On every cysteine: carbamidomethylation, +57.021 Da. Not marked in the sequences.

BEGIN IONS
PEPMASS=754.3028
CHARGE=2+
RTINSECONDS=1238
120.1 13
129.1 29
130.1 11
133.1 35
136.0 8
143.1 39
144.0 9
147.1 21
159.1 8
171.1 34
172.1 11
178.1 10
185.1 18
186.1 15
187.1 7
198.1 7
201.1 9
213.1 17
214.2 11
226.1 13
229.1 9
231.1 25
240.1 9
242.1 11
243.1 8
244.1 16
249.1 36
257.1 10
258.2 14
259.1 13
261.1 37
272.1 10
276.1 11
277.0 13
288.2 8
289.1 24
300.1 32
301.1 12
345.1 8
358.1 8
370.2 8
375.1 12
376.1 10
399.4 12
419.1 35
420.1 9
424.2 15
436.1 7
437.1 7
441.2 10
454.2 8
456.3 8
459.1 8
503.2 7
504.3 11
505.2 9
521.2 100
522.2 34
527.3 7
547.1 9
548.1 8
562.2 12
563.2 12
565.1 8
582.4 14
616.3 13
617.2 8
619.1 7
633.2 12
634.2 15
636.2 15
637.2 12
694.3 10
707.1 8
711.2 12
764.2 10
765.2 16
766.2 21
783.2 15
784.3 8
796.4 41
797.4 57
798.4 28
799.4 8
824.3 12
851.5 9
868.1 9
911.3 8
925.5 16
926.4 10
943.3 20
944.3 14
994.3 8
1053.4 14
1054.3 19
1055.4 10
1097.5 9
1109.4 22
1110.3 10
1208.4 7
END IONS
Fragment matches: y1 +K at 147.1, y2 +N at 261.1, y3 +Y at 424.2, y4 +P at 521.2, y5 +D at 636.2, y6 +F at 783.2, y7 +C at 943.3, y9²⁺ +CQ at 616.3, b2 +EF at 277.0, b3 +C at 437.1, b4 +Q at 565.1, y1-H2O at 129.1, y4-H2O at 503.2, y5-NH3 at 619.1, y8-H2O²⁺ at 527.3, b3-H2O at 419.1, b4-H2O at 547.1, b5-H2O at 707.1, a2 at 249.1, immonium F at 120.1, immonium Y at 136.0, b3-H2O isotope at 420.1, y4 isotope at 522.2, y6 isotope at 784.3, y7 isotope at 944.3
Ranked matches:
#1 EFCQCFDPYNK	99%
Modifications: only the fixed ones
Calculated mass: 1506.5908 Da
Precursor error: +0.2 ppm
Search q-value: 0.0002
From protein: Ubiquitin carboxyl-terminal hydrolase (Uch-L5, Q9XZ61)
Location: 114-124
Organism: Drosophila melanogaster
Order taken from the database: E1-F2

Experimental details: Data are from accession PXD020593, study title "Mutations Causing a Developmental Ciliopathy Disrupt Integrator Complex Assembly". Species listed for the study: Drosophila melanogaster and Homo sapiens. Experimental condition: strain: S2. Proteolysis was carried out with trypsin. The experiment used Orbitrap Fusion as its mass spectrometer. Low-resolution MS/MS; allow 0.5 m/z on fragment masses.